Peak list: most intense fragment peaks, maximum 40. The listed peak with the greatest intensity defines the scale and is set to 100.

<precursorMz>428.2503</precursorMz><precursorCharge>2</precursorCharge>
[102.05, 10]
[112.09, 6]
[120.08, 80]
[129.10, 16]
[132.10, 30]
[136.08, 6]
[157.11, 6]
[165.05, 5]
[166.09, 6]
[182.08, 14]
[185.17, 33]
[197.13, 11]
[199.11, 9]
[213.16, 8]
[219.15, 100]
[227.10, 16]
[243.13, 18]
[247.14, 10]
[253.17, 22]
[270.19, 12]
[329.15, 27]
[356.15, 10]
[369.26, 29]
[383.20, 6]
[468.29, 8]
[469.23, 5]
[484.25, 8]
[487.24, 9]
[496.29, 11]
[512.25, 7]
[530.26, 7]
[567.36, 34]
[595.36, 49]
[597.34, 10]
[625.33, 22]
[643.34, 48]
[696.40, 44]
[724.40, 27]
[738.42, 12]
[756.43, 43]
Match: VLRPEEL, probability 99%
Modified residues: none
Theoretical neutral mass: 854.4862 Da
Share of listed intensity explained: 55%
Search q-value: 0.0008
Protein match: ATP-dependent RNA helicase (B0511.6, O61815)
Position in protein: 418-424
Precursor neutral mass: 854.486 Da
Residues whose order the peaks leave open: P4-E5
Ions assigned: 102.05 imm. E; 112.09 imm. R-NH3; 132.10 y1; 185.17 a2; 213.16 b2; 243.13 y2-H2O; 356.15 internal PEE; 369.26 b3; 383.20 internal RPE; 469.23 y4-H2O; 487.24 y4; 496.29 internal LRPE; 512.25 internal RPEE; 567.36 a5; 595.36 b5; 625.33 y5-H2O; 643.34 y5; 696.40 a6; 724.40 b6; 738.42 y6-H2O; 756.43 y6

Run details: The biological source of the sample is Caenorhabditis elegans. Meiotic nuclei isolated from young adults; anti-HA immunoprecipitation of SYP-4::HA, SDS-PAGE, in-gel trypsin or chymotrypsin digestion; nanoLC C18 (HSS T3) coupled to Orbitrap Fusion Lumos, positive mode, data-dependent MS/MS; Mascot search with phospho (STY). Sample details: strain: syp-4::ha(ie29); gfp::cosa-1(meIs8); genotype: HA-tagged SYP-4, GFP-tagged COSA-1; material: meiotic nuclei from germline; time: young adult (48 hours after L1); medium: peptone-enriched nematode growth medium with E. coli OP50; treatment: bait: anti-HA antibody (SYP-4::HA); extract: anti-HA immunoprecipitation, in-gel digestion. Digested with chymotrypsin.